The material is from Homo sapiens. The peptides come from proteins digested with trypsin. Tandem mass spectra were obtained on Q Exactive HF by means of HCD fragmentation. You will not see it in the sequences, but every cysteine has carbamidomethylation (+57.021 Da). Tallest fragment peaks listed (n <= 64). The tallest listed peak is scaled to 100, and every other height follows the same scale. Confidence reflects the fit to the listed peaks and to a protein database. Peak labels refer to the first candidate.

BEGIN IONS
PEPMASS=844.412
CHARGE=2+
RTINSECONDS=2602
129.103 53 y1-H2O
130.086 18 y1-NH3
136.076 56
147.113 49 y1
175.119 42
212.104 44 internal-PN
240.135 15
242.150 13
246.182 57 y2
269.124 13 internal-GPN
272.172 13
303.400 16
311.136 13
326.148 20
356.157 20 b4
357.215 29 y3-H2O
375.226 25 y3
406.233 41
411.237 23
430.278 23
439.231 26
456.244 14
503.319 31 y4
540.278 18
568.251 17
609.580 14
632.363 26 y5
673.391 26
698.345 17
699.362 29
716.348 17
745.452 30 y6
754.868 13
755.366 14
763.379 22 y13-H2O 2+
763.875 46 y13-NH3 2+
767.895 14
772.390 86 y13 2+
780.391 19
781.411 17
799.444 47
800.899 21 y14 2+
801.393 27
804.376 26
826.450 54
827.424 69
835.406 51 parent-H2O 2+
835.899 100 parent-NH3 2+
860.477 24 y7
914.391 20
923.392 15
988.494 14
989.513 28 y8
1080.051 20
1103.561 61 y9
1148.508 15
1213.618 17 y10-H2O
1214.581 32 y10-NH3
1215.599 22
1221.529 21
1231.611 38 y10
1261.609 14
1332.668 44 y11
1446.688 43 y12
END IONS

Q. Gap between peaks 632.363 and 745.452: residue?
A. The spacing comes out at 113.089. That corresponds to leucine or isoleucine (L/I), residue mass 113.084.

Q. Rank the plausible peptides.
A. SGPNTQNEDIEKEVK
Confidence in the match: 99%

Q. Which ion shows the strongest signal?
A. The peak at m/z 835.899 comes from parent-NH3 2+, that is, the whole peptide after loss of ammonia.

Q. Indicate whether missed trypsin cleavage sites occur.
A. Count: 1. Location: after K12.

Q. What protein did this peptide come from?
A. Ribosome biogenesis protein BMS1 homolog (BMS1, Q14692), residues 796 to 810.

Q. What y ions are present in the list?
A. y1, y2, y3, y4, y5, y6, y7, y8, y9, y10, y11, y12, y13 and y14.